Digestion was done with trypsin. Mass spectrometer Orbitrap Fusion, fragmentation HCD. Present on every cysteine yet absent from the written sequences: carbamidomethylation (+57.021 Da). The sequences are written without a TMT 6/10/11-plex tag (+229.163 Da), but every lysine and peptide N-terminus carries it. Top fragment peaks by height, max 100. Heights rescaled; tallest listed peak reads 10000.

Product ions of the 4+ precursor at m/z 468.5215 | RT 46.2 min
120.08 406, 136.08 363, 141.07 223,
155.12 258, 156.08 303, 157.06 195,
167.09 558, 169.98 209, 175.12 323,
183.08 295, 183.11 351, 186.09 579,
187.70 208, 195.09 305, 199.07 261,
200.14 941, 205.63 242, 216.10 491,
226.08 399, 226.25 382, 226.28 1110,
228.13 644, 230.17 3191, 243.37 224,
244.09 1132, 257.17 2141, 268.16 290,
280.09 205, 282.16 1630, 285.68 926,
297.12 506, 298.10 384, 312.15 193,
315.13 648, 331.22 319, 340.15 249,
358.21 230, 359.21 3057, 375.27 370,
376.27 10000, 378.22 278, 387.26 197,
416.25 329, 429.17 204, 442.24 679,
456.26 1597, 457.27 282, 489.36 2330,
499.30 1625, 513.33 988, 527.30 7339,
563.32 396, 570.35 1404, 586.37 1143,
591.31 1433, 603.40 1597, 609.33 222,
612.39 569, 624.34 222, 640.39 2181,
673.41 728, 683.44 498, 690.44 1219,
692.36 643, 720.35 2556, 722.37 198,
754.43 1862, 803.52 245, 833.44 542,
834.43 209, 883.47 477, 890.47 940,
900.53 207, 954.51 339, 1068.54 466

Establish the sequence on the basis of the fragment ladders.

The 4+ precursor at m/z 468.5215 corresponds to a neutral mass of 1870.057 Da.

With water plus a proton (19.018) as the starting point, the y ladder from the C-terminus reads:
y1 376.27: +357.25 = K(+229.16)
y2 489.36: +113.09 = L/I
y3 603.40: +114.04 = N
y4 690.44: +87.04 = S
y5 803.52: +113.08 = L/I
Intact peptide (MH+) less the final y ion: 1067.54 = a gap, not read here

b ions, from the N-terminus, starting at a proton (1.007):
b1 359.21: +358.20 = E with the terminal +229.16
b2 456.26: +97.05 = P
b3 527.30: +71.04 = A
b4 640.39: +113.09 = L/I
b5 754.43: +114.04 = N
b6 883.47: +129.04 = E
b7 954.51: +71.04 = A
b8 1068.54: +114.03 = N

So the match is EPALNEANLSNLK, and its mass works out to 1870.057 Da. The steps do not tell L from I, so the letters chosen there are not shown by the ladders.

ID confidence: 0.99
Assignments:
int(AN): 186.09
int(LN-28): 200.14
int(NE-28): 216.10
int(NE-18): 226.08
int(LN): 228.13
intact tag: 230.17
int(NE): 244.09
int(NEA-18): 297.12
int(NEA): 315.13
a1: 331.22
b1: 359.21
y1: 376.27
int(NEAN): 429.17
b2: 456.26
y2: 489.36
a3: 499.30
b3: 527.30
y3-17: 586.37
y3: 603.40
a4: 612.39
b4: 640.39
y4-17: 673.41
y4: 690.44
b5: 754.43
y5: 803.52
b6: 883.47
y6-17: 900.53
b7: 954.51
b8: 1068.54